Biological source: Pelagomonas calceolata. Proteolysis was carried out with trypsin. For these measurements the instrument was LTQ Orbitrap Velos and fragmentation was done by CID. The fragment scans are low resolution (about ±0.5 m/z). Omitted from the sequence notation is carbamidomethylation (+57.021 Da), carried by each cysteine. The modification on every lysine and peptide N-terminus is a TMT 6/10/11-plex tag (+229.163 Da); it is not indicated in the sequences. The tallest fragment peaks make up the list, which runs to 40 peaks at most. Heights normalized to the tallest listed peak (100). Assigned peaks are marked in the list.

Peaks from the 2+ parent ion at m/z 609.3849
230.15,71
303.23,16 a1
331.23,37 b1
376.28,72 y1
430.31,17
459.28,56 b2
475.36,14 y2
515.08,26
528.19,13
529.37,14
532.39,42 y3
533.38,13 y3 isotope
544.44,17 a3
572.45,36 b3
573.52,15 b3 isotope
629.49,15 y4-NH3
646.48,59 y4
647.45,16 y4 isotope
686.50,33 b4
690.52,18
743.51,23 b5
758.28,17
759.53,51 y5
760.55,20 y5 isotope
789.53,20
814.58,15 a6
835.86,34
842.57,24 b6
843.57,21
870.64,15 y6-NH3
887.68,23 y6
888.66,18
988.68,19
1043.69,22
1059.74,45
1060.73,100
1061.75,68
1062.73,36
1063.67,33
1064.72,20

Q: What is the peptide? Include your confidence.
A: TQLNGVK [confident]

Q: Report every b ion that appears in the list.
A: b1, b2, b3, b4, b5 and b6.

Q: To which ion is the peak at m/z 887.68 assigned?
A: mz=887.68; ion=y6; description=the last 6 residues (QLNGVK), charge 1+

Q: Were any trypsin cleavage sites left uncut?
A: No missed sites.